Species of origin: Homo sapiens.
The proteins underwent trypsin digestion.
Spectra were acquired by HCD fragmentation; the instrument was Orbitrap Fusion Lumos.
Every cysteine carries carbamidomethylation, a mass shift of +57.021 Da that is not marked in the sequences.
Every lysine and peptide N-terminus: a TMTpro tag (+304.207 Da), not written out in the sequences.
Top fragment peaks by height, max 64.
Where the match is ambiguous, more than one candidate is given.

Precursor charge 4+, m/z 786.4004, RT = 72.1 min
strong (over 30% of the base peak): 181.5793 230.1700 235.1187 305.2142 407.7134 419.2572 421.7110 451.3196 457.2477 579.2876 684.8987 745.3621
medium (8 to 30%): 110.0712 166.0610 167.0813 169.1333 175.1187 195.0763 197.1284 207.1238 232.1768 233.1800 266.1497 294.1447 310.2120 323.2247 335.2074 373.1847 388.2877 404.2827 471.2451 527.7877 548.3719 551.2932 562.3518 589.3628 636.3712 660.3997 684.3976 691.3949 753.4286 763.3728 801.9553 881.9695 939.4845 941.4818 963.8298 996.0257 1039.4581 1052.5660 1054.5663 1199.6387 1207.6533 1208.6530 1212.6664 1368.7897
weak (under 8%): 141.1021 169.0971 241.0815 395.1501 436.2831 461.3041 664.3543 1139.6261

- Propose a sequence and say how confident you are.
  NCPS[+79.9663]PVLIDCPHPNCNKK (confidence 0.99)

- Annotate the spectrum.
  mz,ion
110.0712,Imm-H
169.1333,int PV-CO
197.1284,int PV
207.1238,int PH-CO
235.1187,int PH
305.2142,cleaved tag
310.2120,int PVL
395.1501,int CPH
419.2572,b1
451.3196,y1
551.2932,a2
579.2876,b2
636.3712,y5^2
664.3543,y11^3
684.8987,y6^2
745.3621,b4-H3PO4
753.4286,y7^2
801.9553,y8^2
881.9695,y9^2
939.4845,y10^2
941.4818,b6-H3PO4
996.0257,y11^2
1039.4581,b6
1052.5660,y12^2
1054.5663,b7-H3PO4
1368.7897,y6

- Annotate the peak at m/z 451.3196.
  The identity of the m/z 451.3196 peak is y1: the last residue (K), charge 1+.

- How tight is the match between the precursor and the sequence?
  Calculated m/z 786.4009 implies an error of -0.6 ppm.

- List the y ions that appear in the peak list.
  y1, y5, y6, y7, y8, y9, y10, y11 and y12.

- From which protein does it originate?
  Zinc finger protein 609 (ZNF609, O15014), residues 488 to 505.